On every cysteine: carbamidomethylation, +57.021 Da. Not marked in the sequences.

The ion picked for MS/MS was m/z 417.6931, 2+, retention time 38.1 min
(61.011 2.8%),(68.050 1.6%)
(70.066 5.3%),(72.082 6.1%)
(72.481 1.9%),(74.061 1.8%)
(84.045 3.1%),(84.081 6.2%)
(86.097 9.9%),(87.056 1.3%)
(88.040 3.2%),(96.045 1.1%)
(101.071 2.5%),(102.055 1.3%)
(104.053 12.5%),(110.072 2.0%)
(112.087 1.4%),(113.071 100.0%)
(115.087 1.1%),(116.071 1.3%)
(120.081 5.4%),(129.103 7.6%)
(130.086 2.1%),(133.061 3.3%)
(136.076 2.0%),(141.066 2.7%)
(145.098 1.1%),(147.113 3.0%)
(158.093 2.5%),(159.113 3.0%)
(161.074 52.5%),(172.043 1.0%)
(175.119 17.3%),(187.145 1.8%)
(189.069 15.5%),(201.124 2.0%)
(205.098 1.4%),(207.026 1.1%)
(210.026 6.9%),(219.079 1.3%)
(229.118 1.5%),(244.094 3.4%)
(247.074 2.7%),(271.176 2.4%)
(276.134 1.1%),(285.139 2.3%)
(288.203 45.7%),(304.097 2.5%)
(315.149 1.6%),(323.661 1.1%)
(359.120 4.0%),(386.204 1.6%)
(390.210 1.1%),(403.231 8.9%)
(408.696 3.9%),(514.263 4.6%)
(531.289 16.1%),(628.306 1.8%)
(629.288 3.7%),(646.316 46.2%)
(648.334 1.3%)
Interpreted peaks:
* 84.045 = Imm-Q-NH3
* 86.097 = Imm-L/I
* 88.040 = Imm-D
* 101.071 = Imm-Q
* 104.053 = Imm-M
* 112.087 = Imm-R-NH3
* 158.093 = y1-NH3
* 161.074 = a2
* 175.119 = y1
* 189.069 = b2
* 201.124 = DL-CO internal
* 219.079 = MD-CO internal
* 229.118 = DL internal
* 244.094 = DQ internal
* 247.074 = MD internal
* 271.176 = y2-NH3
* 288.203 = y2
* 304.097 = b3
* 315.149 = y5-NH3++
* 323.661 = y5++
* 359.120 = DQD internal
* 386.204 = y3-NH3
* 403.231 = y3
* 514.263 = y4-NH3
* 531.289 = y4
* 628.306 = y5-H2O
* 629.288 = y5-NH3
* 646.316 = y5
Interpretation: GMDQDLR
Confidence in the match: 99%
Next best: none
Mods: none; Elemental formula: C32H55N11O13S; Matched intensity: 59%; Cleavages seen: 5 of 6

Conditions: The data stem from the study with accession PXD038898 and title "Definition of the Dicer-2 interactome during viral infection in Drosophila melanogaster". The sample is from Drosophila melanogaster. Experimental condition: material: whole adult flies; extract: anti-GFP immunoprecipitate. The protease here was trypsin. Mass spectrometer used: Q Exactive.